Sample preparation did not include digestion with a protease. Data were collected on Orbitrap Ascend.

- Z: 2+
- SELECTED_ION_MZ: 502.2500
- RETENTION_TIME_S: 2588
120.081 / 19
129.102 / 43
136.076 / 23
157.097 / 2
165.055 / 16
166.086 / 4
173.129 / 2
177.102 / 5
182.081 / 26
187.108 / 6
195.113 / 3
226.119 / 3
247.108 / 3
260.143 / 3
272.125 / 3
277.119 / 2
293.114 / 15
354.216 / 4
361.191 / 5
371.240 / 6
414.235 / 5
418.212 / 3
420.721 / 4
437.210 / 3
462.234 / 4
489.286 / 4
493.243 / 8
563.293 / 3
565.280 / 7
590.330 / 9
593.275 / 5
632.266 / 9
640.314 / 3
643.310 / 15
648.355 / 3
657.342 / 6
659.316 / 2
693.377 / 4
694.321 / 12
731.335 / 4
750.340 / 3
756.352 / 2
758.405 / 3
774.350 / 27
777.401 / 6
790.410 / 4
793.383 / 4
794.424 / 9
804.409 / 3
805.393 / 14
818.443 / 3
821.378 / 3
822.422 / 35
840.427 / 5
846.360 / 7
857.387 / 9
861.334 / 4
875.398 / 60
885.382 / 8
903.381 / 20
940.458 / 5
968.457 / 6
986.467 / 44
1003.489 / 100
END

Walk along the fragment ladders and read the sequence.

With a charge of 2+, the precursor at m/z 502.2500 amounts to 1002.485 Da as a neutral molecule.

The y ions, taken from the C-terminus, build up from water plus a proton (19.018):
y1 182.081: +163.063 = Y
y? 643.310: +461.229 = an unassigned stretch
y? 774.350: +131.040 = M
y? 875.398: +101.048 = T
Intact peptide (MH+) less the final y ion: 128.09 = K

The b ions, taken from the N-terminus, build up from a proton (1.007):
b? 361.191: +360.184 = an unassigned stretch
b? 489.286: +128.095 = K
b? 693.377: +204.091 = perhaps F + G (order unknown)
b? 822.422: +129.045 = E
Final b -> MH+ less water: 163.06 = Y

Result: KTMK{204.091}EY, incomplete where a mass is shown.

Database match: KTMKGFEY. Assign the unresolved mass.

- GF: calculated 204.090, observed 204.091
Peptide mass: 1002.484 Da (calculated).

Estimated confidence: 0.99
Peak annotations: 182.081 y1 | 643.310 y5 | 774.350 y6 | 875.398 y7 | 361.191 b3 | 489.286 b4 | 693.377 b6 | 822.422 b7 | 293.114 y2-H2O | 857.387 y7-H2O | 804.409 b7-H2O | 805.393 b7-NH3 | 794.424 a7 | 493.243 precursor-H2O++ | 1003.489 precursor | 418.212 internal-TMKG | 462.234 internal-KGFE | 120.081 imm(F) | 136.076 imm(Y)